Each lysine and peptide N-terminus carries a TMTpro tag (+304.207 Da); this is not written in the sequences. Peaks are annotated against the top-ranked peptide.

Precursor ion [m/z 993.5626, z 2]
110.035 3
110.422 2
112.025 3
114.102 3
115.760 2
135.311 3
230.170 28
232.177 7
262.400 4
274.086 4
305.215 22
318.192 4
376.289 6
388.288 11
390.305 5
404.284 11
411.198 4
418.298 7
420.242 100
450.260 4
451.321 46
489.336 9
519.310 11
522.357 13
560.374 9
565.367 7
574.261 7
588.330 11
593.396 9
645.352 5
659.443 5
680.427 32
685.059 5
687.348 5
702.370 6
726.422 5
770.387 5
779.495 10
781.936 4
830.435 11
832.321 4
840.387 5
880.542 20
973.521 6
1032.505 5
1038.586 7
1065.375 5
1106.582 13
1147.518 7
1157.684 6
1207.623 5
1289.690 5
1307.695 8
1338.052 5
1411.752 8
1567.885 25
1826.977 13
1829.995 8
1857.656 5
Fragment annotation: intact tag = 305.215, PAGGQ internal = 411.198, b_1 = 420.242, y_1 = 451.321, y_2 = 522.357, PAGGQY internal = 574.261, b_3 = 588.330, y_3 = 593.396, b_4 = 645.352, y_4 = 680.427, b_5 = 702.370, y_5 = 779.495, b_6 = 830.435, y_6 = 880.542, b_8 = 1106.582, b_9 = 1207.623
Possible sequences: {"DPAGGQYLTVSAAK": "99%"}
Modifications: only the fixed ones | Formula: C76[13C]14H146N18[15N]4O27 | Calculated mass: 1985.1079 Da | Intensity explained: 52% | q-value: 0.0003 | Order taken from the database: P2-A3, Y7-L8

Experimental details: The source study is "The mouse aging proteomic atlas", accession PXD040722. The sample material stems from Mus musculus. Recorded for this sample: strain: C57BL/6J; genotype: wild type; mixed in run: ages 6, 15, 24 and 30 months. The protein sample was treated with trypsin for digestion. Instrument used: Orbitrap Fusion Lumos.